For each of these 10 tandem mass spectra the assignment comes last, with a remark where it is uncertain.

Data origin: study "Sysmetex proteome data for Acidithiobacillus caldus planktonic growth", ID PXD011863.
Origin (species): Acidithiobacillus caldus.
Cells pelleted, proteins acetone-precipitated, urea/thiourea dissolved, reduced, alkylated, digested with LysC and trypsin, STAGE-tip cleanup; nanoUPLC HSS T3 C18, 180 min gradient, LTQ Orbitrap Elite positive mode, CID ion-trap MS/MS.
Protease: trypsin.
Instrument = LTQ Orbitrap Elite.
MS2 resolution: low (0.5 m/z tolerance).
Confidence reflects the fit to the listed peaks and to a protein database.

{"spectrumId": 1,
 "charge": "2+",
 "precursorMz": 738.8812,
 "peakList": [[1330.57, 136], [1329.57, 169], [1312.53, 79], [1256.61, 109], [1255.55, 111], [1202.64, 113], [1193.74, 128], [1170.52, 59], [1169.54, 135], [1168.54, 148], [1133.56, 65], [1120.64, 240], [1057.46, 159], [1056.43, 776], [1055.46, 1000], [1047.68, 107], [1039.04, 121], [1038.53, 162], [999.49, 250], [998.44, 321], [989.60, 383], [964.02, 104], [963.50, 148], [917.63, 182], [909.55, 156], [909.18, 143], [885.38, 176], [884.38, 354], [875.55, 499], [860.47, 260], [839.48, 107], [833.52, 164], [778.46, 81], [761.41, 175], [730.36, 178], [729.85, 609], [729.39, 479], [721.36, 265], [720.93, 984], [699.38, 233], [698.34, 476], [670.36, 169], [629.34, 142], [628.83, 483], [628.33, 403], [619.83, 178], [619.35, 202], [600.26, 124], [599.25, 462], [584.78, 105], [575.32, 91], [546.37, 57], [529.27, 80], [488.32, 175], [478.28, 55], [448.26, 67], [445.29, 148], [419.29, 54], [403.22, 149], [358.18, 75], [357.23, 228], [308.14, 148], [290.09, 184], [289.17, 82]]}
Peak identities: none made
Shortlist: unassigned

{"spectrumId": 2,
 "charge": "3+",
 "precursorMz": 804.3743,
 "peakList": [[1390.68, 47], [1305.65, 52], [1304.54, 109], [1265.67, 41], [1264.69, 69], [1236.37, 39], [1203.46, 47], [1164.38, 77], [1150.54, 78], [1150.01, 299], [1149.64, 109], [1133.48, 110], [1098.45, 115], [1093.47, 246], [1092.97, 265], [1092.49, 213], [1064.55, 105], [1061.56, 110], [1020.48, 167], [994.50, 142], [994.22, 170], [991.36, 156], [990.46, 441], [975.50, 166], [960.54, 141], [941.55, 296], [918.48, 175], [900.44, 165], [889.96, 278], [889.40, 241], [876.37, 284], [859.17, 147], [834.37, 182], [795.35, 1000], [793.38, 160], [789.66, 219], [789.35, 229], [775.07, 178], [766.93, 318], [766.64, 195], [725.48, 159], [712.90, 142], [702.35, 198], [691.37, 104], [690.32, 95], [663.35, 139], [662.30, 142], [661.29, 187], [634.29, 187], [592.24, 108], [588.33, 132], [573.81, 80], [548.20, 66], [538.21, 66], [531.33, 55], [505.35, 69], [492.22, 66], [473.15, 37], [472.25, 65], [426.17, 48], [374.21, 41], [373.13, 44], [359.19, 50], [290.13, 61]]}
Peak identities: none made
Shortlist: no reliable match

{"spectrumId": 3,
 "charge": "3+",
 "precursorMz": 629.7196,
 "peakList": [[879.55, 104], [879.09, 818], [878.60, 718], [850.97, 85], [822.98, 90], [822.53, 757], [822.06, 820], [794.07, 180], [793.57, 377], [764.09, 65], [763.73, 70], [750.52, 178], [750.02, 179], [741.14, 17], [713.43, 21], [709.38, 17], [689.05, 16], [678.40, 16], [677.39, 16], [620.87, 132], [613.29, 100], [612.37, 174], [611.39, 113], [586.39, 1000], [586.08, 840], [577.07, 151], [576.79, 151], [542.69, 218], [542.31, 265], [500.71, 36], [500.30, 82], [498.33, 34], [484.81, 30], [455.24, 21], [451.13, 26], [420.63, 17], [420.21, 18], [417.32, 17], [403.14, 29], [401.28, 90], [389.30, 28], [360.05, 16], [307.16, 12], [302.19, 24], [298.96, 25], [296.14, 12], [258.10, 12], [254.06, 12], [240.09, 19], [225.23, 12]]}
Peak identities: 586.39 b17+++, 822.06 b16++, 878.60 b17++, 793.57 b15++, 750.02 b14++, 750.52 b7+, 389.30 y4+, 302.19 y3+
Shortlist:
1. KAVPLLQAQLVHSISGII (85%)
2. other (15%)

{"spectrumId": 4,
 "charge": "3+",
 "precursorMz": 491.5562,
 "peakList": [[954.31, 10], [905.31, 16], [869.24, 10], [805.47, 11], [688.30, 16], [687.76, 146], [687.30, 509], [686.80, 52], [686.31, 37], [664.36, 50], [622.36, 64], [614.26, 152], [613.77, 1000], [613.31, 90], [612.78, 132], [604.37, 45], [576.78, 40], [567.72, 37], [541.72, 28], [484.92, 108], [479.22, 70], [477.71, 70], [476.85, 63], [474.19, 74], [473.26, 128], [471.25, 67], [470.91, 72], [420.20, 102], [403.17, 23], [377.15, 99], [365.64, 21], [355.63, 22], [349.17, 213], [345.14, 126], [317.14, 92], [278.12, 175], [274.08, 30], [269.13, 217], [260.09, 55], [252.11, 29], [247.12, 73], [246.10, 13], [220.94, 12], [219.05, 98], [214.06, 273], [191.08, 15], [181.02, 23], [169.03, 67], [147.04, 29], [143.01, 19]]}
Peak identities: none made
Shortlist: unassigned

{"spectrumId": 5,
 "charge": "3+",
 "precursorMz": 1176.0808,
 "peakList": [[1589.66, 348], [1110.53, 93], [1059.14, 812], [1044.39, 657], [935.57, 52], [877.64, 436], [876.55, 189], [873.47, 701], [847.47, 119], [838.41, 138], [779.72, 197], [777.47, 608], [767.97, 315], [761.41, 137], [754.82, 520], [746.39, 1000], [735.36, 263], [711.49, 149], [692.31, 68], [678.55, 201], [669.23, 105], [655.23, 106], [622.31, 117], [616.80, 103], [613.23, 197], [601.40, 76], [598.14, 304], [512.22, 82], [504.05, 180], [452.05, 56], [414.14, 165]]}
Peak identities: none made
Shortlist: no peptide assigned

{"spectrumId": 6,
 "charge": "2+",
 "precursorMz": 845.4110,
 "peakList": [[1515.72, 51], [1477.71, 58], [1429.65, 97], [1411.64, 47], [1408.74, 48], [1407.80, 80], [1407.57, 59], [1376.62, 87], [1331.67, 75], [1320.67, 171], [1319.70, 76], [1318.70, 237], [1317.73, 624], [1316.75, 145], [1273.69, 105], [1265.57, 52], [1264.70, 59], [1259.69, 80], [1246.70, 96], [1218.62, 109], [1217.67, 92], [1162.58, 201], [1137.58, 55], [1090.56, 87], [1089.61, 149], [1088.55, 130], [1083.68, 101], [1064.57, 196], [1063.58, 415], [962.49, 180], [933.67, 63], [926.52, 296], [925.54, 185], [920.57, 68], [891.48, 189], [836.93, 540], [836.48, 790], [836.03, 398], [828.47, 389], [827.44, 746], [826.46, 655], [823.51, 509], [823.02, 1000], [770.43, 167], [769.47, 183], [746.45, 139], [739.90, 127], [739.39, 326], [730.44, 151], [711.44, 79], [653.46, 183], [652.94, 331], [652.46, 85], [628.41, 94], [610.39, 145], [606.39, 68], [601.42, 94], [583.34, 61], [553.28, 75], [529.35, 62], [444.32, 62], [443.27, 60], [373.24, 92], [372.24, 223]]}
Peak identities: none made
Shortlist: no reliable match

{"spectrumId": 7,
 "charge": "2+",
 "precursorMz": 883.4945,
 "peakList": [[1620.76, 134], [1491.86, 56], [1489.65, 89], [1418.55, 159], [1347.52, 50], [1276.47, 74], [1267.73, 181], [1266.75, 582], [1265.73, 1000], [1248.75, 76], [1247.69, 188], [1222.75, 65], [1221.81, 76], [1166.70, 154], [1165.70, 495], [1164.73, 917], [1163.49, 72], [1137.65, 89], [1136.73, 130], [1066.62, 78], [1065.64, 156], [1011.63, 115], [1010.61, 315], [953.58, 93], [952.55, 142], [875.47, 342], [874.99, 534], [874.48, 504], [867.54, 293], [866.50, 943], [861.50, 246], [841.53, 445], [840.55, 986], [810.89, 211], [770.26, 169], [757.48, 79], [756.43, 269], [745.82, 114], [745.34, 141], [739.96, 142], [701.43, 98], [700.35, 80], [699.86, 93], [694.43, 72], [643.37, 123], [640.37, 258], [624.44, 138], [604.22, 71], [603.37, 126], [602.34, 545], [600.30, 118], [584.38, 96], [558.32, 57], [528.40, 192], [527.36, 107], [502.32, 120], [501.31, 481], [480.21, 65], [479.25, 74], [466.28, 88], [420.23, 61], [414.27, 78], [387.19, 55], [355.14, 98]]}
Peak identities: 1265.73 b12+, 1164.73 b11+, 1266.75 b12+ M+1, 602.34 y5+, 874.99 p-H2O++, 1165.70 b11+ M+1, 501.31 y4+, 1010.61 y9+, 756.43 b7+, 640.37 y11++, 1247.69 b12-H2O+, 1065.64 b10+, 952.55 b9+, 1136.73 a11+, 603.37 y5+ M+1, 643.37 b6+, 502.32 y4+ M+1, 1011.63 y9+ M+1, 701.43 y6+, 584.38 y5-H2O+, 953.58 b9+ M+1, 757.48 b7+ M+1, 1066.62 b10+ M+1, 387.19 y3-NH3+
Shortlist:
1. ATANERIPVLVTPQEK (99%)

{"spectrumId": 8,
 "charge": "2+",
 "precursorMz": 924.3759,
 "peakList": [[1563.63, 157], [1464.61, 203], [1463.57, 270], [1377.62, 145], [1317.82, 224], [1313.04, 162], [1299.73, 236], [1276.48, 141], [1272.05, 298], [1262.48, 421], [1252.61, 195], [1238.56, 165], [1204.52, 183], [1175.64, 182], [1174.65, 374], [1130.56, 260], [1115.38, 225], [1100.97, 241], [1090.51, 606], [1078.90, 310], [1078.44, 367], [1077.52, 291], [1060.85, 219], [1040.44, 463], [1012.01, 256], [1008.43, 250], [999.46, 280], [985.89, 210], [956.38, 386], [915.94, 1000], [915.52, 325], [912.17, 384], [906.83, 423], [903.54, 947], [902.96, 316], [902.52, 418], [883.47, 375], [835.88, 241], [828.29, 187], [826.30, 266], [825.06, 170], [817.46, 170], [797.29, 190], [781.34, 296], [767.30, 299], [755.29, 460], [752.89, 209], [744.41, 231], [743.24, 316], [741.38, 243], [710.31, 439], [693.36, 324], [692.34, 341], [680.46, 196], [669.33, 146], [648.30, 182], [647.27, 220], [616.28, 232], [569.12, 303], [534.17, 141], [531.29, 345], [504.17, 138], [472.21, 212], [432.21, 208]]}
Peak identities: none made
Shortlist: unidentified

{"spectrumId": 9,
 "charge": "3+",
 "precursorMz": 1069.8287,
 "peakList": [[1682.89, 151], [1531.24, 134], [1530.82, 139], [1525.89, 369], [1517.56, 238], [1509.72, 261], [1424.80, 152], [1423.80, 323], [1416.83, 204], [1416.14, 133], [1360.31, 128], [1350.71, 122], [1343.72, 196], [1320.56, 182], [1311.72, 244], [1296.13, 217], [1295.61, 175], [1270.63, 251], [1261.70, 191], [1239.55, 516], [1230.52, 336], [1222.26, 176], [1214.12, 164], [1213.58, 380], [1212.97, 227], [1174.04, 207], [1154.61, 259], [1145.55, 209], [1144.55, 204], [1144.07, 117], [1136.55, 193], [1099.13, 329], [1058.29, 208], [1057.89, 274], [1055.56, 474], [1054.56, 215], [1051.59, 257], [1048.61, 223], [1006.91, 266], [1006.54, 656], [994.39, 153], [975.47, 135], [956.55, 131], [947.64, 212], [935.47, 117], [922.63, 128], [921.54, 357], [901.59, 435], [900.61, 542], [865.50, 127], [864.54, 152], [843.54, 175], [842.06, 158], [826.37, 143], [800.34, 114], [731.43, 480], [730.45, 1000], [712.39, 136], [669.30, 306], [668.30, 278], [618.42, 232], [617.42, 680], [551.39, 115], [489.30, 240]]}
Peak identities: none made
Shortlist: unknown

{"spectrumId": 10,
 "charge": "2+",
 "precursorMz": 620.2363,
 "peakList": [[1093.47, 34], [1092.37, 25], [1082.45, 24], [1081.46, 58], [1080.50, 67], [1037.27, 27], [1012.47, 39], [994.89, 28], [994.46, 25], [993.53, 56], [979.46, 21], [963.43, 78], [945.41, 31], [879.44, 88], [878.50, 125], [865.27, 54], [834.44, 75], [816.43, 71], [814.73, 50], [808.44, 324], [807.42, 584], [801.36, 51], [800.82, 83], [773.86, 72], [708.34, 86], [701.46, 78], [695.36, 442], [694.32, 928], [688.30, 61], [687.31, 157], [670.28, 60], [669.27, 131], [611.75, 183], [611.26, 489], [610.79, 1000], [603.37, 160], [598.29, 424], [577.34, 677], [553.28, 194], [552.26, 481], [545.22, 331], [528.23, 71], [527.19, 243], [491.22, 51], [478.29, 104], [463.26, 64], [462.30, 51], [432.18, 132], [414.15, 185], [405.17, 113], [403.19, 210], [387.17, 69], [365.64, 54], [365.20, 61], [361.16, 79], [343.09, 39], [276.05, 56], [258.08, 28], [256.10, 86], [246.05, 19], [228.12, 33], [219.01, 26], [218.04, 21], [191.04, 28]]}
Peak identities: none made
Shortlist: not identified